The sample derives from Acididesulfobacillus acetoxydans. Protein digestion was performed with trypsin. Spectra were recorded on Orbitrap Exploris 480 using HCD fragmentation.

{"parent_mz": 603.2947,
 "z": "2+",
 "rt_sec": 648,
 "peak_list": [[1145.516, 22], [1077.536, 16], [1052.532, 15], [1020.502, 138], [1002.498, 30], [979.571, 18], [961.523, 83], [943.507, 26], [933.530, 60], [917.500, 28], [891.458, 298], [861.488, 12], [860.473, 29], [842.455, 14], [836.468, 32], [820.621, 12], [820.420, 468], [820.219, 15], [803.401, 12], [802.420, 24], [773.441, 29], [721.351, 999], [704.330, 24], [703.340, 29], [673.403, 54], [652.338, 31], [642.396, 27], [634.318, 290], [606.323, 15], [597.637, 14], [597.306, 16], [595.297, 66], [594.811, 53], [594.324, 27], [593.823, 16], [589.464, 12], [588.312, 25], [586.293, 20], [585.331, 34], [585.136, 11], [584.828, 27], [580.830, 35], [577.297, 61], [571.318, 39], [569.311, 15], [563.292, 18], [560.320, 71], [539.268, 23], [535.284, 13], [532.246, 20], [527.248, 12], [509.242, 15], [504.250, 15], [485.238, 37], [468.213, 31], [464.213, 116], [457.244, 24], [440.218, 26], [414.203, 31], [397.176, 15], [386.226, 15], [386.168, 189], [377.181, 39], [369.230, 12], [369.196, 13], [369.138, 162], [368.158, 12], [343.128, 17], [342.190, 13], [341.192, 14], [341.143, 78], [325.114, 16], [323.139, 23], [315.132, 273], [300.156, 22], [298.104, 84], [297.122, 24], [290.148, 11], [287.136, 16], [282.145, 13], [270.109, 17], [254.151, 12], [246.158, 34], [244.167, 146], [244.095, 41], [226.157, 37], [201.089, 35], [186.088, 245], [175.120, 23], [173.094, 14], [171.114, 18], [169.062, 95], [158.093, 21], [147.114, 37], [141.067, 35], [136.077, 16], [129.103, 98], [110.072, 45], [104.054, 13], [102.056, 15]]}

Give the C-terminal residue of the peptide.
The residue is aspartate (D).

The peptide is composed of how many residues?
Its length is 12 residues.

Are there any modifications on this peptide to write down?
No modifications to list.

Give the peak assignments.
102.06 = E immonium, 158.09 = a2, 169.06 = b2-NH3, 171.11 = AV internal, 173.09 = EA-CO internal, 186.09 = b2, 201.09 = EA internal, 244.10 = NE internal, 282.15 = EAV-H2O internal, 287.14 = a3, 290.15 = y2, 297.12 = b3-H2O, 298.10 = b3-NH3, 300.16 = EAV internal, 315.13 = b3, 368.16 = b4-H2O, 377.18 = y3, 386.17 = b4, 414.20 = NEAV internal, 457.24 = a5, 464.21 = y4, 468.21 = b5-NH3, 485.24 = b5, 577.30 = y5, 634.32 = y6, 703.34 = y7-H2O, 704.33 = y7-NH3, 721.35 = y7, 803.40 = y8-NH3, 820.42 = y8, 891.46 = y9, 1002.50 = y10-H2O, 1020.50 = y10

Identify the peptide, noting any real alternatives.
ANEAVSGLSSRD, 99%

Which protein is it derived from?
PspA/IM30 family (DEACI_2451, A0A8S0WGD1), residues 166 to 177.

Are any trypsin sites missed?
Yes; the enzyme missed 1, after R11.

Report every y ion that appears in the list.
y2, y3, y4, y5, y6, y7, y8, y9 and y10.